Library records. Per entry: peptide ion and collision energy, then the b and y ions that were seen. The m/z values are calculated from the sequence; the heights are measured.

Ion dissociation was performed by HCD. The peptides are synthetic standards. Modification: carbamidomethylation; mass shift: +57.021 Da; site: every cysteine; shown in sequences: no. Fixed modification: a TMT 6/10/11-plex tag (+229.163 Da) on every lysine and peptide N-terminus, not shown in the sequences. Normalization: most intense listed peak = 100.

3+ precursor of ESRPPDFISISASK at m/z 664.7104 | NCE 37
301.677	6	b3^2
359.213	9	b1
376.276	24	y1
446.245	3	b2
456.243	100	b6^2
463.308	23	y2
529.777	9	b7^2
534.345	21	y3
586.319	14	b8^2
602.346	8	b3
621.377	51	y4
629.835	21	b9^2
686.377	9	b10^2
695.893	8	y11^2
729.893	13	b11^2
765.412	6	b12^2
773.943	1	y12^2
808.928	4	b13^2
817.459	13	y13^2
821.493	28	y6
911.478	11	b6
934.577	6	y7
1058.547	3	b7
1081.646	21	y8
1171.631	4	b8
1258.663	4	b9
1371.747	1	b10
1390.778	4	y11
1458.779	1	b11
1529.816	1	b12

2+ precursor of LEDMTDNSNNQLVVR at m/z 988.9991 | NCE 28
175.119	40	y1
274.187	10	y2
343.254	41	b1
373.256	8	y3
472.297	36	b2
486.340	5	y4
587.324	100	b3
614.398	4	y5
718.364	20	b4
728.441	4	y6
819.412	12	b5
842.484	4	y7
929.516	9	y8
934.439	56	b6
1043.559	52	y9
1048.482	7	b7
1158.586	7	y10
1249.557	4	b9
1259.634	6	y11
1390.674	19	y12
1634.744	4	y14
1802.879	4	b14

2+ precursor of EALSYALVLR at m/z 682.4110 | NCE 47
175.119	100	y1
288.203	14	y2
359.213	56	b1
387.271	8	y3
430.250	48	b2
500.355	7	y4
543.334	37	b3
571.393	6	y5
630.366	69	b4
734.456	4	y6
793.429	45	b5
821.488	8	y7
864.466	55	b6
934.572	5	y8
977.551	9	b7
1005.609	11	y9
1076.619	1	b8

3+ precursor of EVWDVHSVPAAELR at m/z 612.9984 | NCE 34
175.119	13	y1
288.203	33	y2
328.690	6	y6^2
359.213	8	b1
458.281	10	b2
488.283	3	y4
490.270	19	y9^2
498.261	41	b6^2
539.804	6	y10^2
541.777	40	b7^2
559.320	6	y5
591.311	5	b8^2
644.361	4	b3
656.373	100	y6
675.356	1	b10^2
755.441	15	y7
759.387	73	b4
775.396	2	b12^2
842.473	39	y8
858.456	35	b5
979.532	4	y9

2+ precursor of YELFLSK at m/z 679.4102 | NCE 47
376.276	24	y1
393.234	46	b1
463.308	31	y2
522.276	100	b2
576.392	12	y3
635.360	38	b3
723.460	8	y4
782.429	17	b4
836.544	3	y5
895.513	3	b5
965.587	1	y6